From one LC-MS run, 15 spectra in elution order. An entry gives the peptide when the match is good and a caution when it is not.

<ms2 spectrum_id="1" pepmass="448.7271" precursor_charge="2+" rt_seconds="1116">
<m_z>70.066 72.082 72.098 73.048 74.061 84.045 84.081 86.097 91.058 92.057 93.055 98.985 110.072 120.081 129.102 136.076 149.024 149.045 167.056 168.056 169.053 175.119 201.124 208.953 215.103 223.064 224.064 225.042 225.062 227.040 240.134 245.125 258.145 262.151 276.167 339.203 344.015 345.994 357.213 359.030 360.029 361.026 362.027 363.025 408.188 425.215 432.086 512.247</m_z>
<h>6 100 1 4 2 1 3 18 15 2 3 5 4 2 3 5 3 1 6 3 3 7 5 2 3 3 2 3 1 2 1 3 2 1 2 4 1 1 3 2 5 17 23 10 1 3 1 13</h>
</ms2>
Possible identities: unassigned

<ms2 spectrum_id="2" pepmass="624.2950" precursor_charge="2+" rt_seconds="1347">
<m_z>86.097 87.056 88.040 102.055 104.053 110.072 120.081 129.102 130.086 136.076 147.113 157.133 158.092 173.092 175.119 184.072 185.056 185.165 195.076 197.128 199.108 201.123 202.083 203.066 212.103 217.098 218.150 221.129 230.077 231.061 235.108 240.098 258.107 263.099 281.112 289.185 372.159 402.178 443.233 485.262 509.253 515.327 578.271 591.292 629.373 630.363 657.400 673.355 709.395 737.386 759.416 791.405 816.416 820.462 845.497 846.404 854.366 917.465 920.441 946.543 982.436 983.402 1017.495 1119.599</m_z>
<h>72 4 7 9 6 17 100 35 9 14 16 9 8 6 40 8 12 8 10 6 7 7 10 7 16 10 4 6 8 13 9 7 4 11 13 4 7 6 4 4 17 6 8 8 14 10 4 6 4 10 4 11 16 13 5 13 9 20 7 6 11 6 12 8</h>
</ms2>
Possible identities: none found

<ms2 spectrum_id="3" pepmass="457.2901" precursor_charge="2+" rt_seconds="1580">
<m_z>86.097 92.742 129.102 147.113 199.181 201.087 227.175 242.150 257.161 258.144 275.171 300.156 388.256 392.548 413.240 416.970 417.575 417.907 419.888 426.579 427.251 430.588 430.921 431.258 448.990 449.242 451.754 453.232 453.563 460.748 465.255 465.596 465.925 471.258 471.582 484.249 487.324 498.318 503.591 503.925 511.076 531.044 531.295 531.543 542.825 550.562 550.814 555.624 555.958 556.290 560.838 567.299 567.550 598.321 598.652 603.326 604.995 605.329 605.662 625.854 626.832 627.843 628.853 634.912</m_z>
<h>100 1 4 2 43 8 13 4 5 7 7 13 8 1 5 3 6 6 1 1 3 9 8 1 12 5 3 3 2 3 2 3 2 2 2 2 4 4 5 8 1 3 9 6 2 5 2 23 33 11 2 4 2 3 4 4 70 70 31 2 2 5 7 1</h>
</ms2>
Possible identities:
#1 ILEGLLAGK 0.55
Fragment ions:
86.10: immonium L/I
199.18: a2
227.18: b2
300.16: int(LEG)
388.26: y4
258.14: y3-NH3
275.17: y3
413.24: b4
257.16: y3-H2O
129.10: y1-H2O
242.15: int(LAG)
147.11: y1

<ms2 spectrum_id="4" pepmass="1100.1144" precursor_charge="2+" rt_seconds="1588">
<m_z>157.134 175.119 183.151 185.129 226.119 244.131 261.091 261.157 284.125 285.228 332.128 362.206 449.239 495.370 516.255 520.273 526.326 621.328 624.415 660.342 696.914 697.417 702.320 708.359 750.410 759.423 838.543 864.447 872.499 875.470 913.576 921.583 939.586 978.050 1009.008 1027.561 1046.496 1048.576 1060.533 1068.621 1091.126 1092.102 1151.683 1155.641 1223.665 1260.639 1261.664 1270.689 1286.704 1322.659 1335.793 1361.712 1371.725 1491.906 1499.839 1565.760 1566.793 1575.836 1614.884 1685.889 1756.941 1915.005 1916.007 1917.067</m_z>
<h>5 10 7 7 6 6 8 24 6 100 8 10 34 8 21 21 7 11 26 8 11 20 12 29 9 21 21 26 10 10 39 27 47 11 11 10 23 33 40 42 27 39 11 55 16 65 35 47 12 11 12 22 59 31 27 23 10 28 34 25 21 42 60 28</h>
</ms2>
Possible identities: no peptide assigned
Some peaks fit a peptide that may have been co-isolated: AIMEAADKTDSPVIVQASAGAR, charge 2, m/z 1101.06; its peaks: y1 175.12, b2 185.13, y7 660.34, y9 872.50, y11 1068.62, y12 1155.64, y14 1371.73, y17 1685.89

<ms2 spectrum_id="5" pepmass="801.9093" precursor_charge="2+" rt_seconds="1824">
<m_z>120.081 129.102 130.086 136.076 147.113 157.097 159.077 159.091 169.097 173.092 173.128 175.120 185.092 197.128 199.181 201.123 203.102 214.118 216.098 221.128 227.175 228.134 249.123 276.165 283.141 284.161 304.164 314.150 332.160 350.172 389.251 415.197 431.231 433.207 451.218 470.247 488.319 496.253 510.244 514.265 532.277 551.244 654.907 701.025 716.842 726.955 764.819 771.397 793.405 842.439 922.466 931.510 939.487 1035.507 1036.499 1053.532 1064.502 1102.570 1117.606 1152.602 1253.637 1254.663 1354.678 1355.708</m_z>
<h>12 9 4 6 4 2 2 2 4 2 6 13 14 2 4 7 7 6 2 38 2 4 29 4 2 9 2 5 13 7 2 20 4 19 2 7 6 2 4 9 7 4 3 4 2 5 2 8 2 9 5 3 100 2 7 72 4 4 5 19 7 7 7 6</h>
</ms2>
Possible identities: no peptide assigned

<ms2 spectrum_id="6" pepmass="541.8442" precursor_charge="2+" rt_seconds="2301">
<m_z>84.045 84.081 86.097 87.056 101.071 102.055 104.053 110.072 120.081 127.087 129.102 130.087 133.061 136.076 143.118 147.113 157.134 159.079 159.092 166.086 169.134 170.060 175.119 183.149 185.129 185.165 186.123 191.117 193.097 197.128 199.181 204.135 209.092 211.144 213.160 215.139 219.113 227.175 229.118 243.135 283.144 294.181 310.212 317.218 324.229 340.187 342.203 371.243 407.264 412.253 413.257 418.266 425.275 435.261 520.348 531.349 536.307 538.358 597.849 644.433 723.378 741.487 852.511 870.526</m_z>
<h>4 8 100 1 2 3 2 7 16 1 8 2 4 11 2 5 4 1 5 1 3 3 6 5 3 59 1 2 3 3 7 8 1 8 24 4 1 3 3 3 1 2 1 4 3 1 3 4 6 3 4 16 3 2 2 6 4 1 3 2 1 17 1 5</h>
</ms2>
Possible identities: not identified

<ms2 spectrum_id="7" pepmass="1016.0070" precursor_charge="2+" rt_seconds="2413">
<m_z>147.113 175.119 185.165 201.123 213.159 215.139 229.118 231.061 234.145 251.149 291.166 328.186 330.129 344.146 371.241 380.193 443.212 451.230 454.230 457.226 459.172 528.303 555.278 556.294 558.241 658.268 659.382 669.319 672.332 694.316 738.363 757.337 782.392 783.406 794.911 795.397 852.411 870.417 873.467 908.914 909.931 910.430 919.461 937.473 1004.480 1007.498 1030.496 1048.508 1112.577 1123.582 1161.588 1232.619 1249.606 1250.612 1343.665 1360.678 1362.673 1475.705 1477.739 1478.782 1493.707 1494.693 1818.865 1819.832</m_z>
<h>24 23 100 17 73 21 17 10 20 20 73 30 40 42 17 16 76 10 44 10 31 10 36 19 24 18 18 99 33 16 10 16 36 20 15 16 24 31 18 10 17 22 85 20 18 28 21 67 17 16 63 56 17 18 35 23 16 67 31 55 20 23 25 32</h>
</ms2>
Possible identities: no reliable match

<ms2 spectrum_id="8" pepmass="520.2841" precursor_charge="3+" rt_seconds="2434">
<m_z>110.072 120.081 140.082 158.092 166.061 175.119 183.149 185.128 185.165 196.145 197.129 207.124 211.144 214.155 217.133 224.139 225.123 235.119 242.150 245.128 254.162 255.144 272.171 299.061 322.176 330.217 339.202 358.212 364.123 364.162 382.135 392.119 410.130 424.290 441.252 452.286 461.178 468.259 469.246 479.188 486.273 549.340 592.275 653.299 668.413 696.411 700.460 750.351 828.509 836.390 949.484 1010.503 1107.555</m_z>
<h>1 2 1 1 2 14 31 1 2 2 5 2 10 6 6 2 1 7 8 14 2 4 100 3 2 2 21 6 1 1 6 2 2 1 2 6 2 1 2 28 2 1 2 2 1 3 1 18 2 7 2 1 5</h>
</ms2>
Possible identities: unassigned

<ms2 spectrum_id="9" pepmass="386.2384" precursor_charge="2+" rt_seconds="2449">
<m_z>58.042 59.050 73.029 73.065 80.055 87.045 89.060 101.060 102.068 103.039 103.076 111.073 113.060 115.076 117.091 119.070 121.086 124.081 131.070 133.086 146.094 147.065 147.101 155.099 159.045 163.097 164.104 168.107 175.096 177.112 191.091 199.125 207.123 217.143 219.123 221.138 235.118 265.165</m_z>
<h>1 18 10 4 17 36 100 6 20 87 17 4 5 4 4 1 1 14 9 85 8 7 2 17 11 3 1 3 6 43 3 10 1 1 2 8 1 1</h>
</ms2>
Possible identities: no peptide assigned

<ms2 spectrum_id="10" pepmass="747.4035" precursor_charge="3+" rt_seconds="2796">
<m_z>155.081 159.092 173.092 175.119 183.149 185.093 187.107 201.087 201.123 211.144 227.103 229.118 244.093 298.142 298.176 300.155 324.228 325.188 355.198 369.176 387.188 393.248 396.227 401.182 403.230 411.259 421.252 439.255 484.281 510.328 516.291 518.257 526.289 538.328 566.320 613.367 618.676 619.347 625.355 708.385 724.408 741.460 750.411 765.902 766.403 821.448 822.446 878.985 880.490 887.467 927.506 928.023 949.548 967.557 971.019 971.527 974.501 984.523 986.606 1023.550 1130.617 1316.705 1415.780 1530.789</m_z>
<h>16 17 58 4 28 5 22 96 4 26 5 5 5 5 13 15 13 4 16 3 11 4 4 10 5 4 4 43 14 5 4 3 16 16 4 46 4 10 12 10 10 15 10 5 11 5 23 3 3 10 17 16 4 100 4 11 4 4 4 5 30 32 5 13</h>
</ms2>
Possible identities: unassigned

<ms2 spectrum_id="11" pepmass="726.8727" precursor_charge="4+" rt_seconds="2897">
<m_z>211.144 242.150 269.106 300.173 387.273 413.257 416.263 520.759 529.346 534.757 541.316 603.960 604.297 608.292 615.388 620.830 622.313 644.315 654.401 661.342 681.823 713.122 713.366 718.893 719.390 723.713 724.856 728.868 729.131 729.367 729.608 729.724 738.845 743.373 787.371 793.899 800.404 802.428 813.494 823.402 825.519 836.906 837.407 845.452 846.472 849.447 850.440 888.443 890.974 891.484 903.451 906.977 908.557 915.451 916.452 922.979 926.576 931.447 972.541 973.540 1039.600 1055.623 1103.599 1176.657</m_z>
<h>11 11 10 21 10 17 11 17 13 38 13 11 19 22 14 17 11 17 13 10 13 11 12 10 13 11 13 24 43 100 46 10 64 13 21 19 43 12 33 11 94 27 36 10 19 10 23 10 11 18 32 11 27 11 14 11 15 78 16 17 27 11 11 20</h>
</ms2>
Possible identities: unknown

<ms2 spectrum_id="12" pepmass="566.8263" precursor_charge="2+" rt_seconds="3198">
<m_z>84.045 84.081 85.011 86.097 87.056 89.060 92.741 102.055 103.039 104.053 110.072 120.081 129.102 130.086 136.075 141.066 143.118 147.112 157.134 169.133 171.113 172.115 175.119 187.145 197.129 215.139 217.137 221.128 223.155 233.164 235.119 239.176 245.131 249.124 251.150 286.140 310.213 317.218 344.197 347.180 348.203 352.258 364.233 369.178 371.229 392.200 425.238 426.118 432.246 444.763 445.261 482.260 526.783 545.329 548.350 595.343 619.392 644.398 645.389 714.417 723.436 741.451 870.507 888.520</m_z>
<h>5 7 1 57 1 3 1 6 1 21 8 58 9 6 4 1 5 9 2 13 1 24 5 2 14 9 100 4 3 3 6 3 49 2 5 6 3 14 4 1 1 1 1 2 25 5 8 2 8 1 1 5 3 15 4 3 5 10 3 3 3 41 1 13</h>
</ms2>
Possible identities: no reliable match

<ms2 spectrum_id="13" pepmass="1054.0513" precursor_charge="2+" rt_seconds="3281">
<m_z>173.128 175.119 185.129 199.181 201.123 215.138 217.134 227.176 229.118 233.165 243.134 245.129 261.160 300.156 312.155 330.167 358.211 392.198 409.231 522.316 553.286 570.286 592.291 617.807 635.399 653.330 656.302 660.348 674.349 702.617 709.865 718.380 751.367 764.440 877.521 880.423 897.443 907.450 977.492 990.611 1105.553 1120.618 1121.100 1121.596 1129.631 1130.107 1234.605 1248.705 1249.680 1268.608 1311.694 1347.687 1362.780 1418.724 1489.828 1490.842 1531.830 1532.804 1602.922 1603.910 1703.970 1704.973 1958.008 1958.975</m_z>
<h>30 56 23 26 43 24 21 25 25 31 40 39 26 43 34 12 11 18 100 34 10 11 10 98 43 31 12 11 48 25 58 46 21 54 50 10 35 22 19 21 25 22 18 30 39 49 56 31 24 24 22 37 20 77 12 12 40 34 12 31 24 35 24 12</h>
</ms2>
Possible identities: not identified

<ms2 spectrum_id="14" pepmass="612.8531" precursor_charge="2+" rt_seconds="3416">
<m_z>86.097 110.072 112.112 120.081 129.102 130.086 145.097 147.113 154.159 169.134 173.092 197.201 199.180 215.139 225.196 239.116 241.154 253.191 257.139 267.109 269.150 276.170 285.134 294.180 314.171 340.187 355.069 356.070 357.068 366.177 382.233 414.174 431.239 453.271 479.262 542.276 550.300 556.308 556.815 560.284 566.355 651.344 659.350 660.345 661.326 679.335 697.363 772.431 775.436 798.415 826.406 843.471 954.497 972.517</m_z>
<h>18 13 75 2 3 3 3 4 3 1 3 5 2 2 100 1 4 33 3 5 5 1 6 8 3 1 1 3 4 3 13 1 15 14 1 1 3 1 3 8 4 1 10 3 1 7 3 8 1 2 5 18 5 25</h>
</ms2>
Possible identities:
#1 ELPLLNAVNNK 0.40
Fragment ions:
86.10: immonium L/I
453.27: b4
659.35: y6
772.43: y7
566.36: b5
147.11: y1
129.10: y1-H2O
130.09: y1-NH3
215.14: a2
340.19: b3

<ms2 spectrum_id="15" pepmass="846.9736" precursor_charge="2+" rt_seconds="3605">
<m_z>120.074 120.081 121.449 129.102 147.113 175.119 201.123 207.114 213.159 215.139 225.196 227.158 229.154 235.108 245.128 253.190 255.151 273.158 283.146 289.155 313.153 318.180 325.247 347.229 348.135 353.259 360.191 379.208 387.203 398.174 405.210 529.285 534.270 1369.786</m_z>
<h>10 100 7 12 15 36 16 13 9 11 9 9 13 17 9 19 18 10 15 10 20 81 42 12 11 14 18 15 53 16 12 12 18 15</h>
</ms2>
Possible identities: no reliable match

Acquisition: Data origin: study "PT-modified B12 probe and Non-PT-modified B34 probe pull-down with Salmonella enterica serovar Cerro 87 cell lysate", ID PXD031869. Species sampled: Salmonella enterica subsp. enterica serovar Cerro. The sample: strain: Cerro 87; material: cell lysate pull-down; medium: LB; treatment: PT-modified DNA probe B12 pull-down. Proteins were digested with trypsin. Spectra from Q Exactive.